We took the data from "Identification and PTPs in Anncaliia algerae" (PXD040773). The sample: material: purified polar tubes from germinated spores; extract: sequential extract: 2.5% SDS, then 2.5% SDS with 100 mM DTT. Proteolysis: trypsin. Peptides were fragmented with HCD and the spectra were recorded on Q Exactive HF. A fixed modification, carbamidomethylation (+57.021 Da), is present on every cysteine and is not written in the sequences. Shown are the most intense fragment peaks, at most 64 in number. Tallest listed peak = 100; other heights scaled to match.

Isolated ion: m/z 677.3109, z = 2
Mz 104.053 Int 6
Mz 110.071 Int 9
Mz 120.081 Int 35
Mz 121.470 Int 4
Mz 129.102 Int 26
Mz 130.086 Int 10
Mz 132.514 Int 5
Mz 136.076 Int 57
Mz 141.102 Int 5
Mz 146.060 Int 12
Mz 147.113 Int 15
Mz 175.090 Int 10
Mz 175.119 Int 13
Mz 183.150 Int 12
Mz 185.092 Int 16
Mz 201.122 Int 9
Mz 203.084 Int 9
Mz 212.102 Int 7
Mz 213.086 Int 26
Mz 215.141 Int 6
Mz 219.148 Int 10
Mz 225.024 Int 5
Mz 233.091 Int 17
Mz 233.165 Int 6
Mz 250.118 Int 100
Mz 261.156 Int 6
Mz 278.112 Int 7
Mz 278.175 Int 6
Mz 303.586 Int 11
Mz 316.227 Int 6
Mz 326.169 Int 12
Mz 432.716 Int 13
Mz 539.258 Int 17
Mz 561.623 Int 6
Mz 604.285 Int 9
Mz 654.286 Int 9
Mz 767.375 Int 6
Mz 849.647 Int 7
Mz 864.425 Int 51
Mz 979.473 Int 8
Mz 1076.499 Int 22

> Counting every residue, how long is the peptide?
It has 11 residues.

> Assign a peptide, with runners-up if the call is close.
NYPDPLDMFNK - 0.99

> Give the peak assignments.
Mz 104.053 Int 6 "Imm-M"
Mz 110.071 Int 9 "unknown"
Mz 120.081 Int 35 "Imm-F"
Mz 121.470 Int 4 "unknown"
Mz 129.102 Int 26 "y1-H2O"
Mz 130.086 Int 10 "y1-NH3"
Mz 132.514 Int 5 "unknown"
Mz 136.076 Int 57 "Imm-Y"
Mz 141.102 Int 5 "unknown"
Mz 146.060 Int 12 "unknown"
Mz 147.113 Int 15 "y1"
Mz 175.090 Int 10 "unknown"
Mz 175.119 Int 13 "unknown"
Mz 183.150 Int 12 "unknown"
Mz 185.092 Int 16 "int PD-CO"
Mz 201.122 Int 9 "unknown"
Mz 203.084 Int 9 "unknown"
Mz 212.102 Int 7 "unknown"
Mz 213.086 Int 26 "int PD"
Mz 215.141 Int 6 "unknown"
Mz 219.148 Int 10 "unknown"
Mz 225.024 Int 5 "unknown"
Mz 233.091 Int 17 "unknown"
Mz 233.165 Int 6 "unknown"
Mz 250.118 Int 100 "a2"
Mz 261.156 Int 6 "y2"
Mz 278.112 Int 7 "b2"
Mz 278.175 Int 6 "unknown"
Mz 303.586 Int 11 "unknown"
Mz 316.227 Int 6 "unknown"
Mz 326.169 Int 12 "int DPL"
Mz 432.716 Int 13 "y7^2+"
Mz 539.258 Int 17 "y4"
Mz 561.623 Int 6 "unknown"
Mz 604.285 Int 9 "unknown"
Mz 654.286 Int 9 "y5"
Mz 767.375 Int 6 "y6"
Mz 849.647 Int 7 "unknown"
Mz 864.425 Int 51 "y7"
Mz 979.473 Int 8 "y8"
Mz 1076.499 Int 22 "y9"

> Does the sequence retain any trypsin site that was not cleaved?
Count: 0.